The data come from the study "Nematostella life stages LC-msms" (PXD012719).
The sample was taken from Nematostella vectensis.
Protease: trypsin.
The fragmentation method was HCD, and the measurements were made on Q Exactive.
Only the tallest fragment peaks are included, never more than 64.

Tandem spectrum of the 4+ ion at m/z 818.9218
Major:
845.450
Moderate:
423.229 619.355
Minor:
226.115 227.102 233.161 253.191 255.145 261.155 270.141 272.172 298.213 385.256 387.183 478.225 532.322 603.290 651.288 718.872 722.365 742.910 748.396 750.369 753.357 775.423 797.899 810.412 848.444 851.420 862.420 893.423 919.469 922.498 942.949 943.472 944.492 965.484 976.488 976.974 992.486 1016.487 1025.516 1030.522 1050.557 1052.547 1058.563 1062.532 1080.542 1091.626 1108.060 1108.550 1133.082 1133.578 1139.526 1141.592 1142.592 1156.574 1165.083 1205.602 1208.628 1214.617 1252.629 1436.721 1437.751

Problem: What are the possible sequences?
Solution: LAIFSDKFQTGLDLEFNKM[Oxidation]NVPESFLPR (99%)

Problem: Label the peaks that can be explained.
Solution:
227.102,internal PE
255.145,y2-NH3
272.172,y2
298.213,b3
385.256,y3
423.229,y7 2+
532.322,b5
619.355,y5
718.872,b13 2+
748.396,y6
775.423,b7
797.899,y13 2+
845.450,y7
862.420,y14 2+
922.498,b8
943.472,y24 3+
976.488,y16 2+
992.486,y25 3+
1025.516,b18-H2O 2+
1050.557,b9
1052.547,y18-H2O 2+
1058.563,y9
1108.060,b19 2+
1133.578,b10-H2O
1141.592,y10-CH4SO
1142.592,y10-CH4SO isotope
1156.574,b20-NH3 2+
1165.083,b20 2+
1205.602,y10
1208.628,b11
1214.617,b21 2+
1436.721,b13

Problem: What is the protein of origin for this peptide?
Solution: Vitellogenin (NEMVEDRAFT_v1g205229, A7S177), residues 717 to 744.